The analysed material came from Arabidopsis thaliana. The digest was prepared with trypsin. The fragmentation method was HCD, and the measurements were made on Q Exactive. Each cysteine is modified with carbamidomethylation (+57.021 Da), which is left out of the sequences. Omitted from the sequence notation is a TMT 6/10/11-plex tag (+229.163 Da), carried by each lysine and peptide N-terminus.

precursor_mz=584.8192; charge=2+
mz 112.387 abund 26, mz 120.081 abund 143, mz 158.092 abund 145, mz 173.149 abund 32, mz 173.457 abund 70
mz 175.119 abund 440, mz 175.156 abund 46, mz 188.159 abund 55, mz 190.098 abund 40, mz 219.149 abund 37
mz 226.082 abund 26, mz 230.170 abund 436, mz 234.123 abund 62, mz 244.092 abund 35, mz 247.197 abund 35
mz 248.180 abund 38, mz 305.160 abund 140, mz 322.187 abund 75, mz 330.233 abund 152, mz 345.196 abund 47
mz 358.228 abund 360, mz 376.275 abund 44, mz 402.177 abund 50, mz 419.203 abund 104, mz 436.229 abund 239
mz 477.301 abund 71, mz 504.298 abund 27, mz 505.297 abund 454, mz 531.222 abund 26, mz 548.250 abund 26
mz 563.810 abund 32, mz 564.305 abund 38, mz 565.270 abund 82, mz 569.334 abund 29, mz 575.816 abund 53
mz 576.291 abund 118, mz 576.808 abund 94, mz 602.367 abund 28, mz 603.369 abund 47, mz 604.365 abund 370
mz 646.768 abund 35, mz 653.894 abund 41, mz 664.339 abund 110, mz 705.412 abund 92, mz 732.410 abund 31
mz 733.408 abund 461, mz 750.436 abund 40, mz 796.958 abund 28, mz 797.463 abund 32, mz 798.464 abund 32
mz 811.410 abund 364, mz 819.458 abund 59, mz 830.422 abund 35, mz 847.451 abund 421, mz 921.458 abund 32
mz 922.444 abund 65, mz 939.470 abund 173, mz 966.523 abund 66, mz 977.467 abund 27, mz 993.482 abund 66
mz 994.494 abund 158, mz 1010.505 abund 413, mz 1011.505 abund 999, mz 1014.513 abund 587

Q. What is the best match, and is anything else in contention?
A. QFVENFR, 99%

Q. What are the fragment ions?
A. b4 (733.408); b2 (505.297); y1 (175.119); intact tag (230.170); b5 (847.451); b3 (604.365); y6 (811.410); b1 (358.228); y3 (436.229); a1 (330.233); y1-NH3 (158.092); imm F (120.081); y2-NH3 (305.160); y5 (664.339); y3-NH3 (419.203); a4 (705.412); y4 (565.270); y2 (322.187); a2 (477.301); a5 (819.458); p-H2O^2 (575.816); b5-NH3 (830.422); internal-EN (244.092); internal-EN-H2O (226.082); y4-NH3 (548.250)

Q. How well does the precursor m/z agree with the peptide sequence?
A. Calculated m/z: 584.8193; error: -0.1 ppm.

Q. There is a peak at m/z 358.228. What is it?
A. That's b1 at m/z 358.228, in other words the first residue (Q), charge 1+.